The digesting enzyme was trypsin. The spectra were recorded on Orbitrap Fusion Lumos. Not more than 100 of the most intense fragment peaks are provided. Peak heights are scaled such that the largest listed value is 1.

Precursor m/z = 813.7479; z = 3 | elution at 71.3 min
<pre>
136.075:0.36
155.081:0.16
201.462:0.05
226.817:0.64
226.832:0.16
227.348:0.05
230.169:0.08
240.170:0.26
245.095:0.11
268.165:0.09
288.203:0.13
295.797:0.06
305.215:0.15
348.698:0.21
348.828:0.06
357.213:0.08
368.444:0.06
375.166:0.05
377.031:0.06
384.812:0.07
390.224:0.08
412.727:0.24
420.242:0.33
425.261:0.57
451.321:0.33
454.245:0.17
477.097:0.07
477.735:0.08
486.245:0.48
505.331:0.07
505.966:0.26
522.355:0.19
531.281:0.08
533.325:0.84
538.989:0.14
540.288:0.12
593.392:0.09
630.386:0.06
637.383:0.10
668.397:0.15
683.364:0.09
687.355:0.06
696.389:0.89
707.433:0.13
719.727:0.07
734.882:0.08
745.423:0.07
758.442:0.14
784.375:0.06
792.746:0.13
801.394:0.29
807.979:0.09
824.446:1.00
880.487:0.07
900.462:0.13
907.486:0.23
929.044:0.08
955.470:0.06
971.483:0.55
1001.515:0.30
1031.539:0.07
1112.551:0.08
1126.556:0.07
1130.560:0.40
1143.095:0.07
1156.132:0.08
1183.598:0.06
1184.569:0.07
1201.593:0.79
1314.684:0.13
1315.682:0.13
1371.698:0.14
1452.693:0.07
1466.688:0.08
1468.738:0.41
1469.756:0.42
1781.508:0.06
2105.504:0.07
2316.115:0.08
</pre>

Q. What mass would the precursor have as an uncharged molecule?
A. Mass (neutral) 2438.222 Da, computed as (m/z − 1.00728) × 3.

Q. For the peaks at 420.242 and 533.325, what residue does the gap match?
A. The spacing of 113.083 matches leucine or isoleucine (L/I), whose residue mass is 113.084.

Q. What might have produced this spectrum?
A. (tmtpro)-DIYQM(ox)PGIAETVNFDHIR
Confidence: secure, 99%

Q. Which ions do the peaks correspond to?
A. 824.446 = b4 | 696.389 = b3 | 533.325 = b2 | 1201.593 = y10 | 425.261 = y3 | 971.483 = b5 | 1468.738 = y13 | 1130.560 = y9 | 136.075 = immonium Y | 420.242 = b1 | 1001.515 = y8 | 801.394 = y6 | 907.486 = b5-CH4SO | 155.081 = int(PG) | 305.215 = tag ion | 668.397 = a3 | 1371.698 = y12 | 1315.682 = y11 isotope | 1314.684 = y11 | 288.203 = y2 | 900.462 = y7 | 540.288 = y4 | 245.095 = int(M(ox)P) | 268.165 = int(PGI) | 734.882 = y13++ | 1112.551 = y9-H2O | 505.331 = a2 | 1184.569 = y10-NH3 | 784.375 = y6-NH3 | 687.355 = y5

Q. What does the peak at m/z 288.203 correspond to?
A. m/z 288.203: y2, the last 2 residues (IR), charge 1+.